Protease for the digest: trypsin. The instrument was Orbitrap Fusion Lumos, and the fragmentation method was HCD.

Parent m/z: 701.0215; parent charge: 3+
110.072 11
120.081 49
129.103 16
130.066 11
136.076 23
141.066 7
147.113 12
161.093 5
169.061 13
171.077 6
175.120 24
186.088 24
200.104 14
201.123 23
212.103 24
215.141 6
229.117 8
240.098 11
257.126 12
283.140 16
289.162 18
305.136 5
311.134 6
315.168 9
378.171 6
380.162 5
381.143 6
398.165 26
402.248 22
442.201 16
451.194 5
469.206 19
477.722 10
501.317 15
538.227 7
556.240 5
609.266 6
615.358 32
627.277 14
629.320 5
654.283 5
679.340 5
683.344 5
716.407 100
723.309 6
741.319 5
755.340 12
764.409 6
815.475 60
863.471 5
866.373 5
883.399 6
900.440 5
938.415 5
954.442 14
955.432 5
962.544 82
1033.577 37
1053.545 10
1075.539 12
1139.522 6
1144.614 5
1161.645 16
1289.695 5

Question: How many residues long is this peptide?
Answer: Residues: 20.

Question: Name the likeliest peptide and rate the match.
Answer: ANPNADASAQQAFVTNVINR
Estimated confidence: 0.99

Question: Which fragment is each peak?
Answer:
m/z 716.407: y6
m/z 962.544: y8
m/z 815.475: y7
m/z 120.081: imm. F
m/z 1033.577: y9
m/z 615.358: y5
m/z 398.165: int(PNAD)
m/z 186.088: b2
m/z 212.103: int(NP)
m/z 175.120: y1
m/z 201.123: int(VT)
m/z 402.248: y3
m/z 469.206: int(PNADA)
m/z 289.162: y2
m/z 1161.645: y10
m/z 283.140: b3
m/z 501.317: y4
m/z 200.104: int(AQ)
m/z 169.061: b2-NH3
m/z 257.126: int(QQ)
m/z 315.168: int(VTN)
m/z 723.309: b8-H2O
m/z 1139.522: b12
m/z 556.240: int(PNADAS)
m/z 1144.614: y10-NH3
m/z 741.319: b8
m/z 451.194: b5-NH3
m/z 1289.695: y11
m/z 380.162: b4-NH3
m/z 654.283: b7

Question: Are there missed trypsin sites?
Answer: Missed cleavages: none.

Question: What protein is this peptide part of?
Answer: GDSL esterase/lipase ESM1 (ESM1, Q9LJG3), residues 170 to 189; number of other genes with the same peptide: 3.

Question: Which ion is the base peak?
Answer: The peak at m/z 716.407 is y6: the last 6 residues (TNVINR), charge 1+.

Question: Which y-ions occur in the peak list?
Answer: y1, y2, y3, y4, y5, y6, y7, y8, y9, y10 and y11.